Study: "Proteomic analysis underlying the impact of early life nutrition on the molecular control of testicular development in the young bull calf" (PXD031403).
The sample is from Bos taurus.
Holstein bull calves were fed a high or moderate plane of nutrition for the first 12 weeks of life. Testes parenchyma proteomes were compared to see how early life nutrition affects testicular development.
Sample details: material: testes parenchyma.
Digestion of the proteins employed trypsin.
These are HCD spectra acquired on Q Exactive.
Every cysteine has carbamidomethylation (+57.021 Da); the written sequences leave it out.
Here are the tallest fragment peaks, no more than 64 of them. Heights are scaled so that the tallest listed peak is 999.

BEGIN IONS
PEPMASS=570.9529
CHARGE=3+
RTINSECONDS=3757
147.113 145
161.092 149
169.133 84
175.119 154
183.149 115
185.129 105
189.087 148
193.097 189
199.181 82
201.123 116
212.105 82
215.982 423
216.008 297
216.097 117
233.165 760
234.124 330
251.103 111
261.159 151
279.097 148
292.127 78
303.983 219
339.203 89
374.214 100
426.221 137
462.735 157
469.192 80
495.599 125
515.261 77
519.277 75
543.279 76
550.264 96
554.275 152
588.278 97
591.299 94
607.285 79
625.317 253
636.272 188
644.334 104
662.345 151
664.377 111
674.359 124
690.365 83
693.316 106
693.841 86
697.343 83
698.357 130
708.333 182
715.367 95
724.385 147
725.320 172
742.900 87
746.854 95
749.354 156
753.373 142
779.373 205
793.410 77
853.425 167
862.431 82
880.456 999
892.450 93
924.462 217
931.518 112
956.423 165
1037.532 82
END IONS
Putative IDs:
#1 TSQEDLLAEVAQGHGR (near certain, 99%)
Molecular formula: C70H115N23O27; Theoretical neutral mass: 1709.8333 Da; Matched intensity: 19%; Bonds covered: 9 of 15; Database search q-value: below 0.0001; Protein: Zinc finger CCCH domain-containing protein 14 (ZC3H14, Q3ZC82); Measured neutral mass: 1709.837 Da; Order taken from the database: T1-S2, Q3-L6, G13-G15
Peak labels: 625.317 is y(6), 924.462 is y(9), 853.425 is y(8), 462.735 is y(9)++, 175.119 is y(1), 554.275 is y(5), 161.092 is a(2), 189.087 is b(2), 724.385 is y(7), 753.373 is y(14)-NH3++, 426.221 is y(4), 519.277 is y(10)++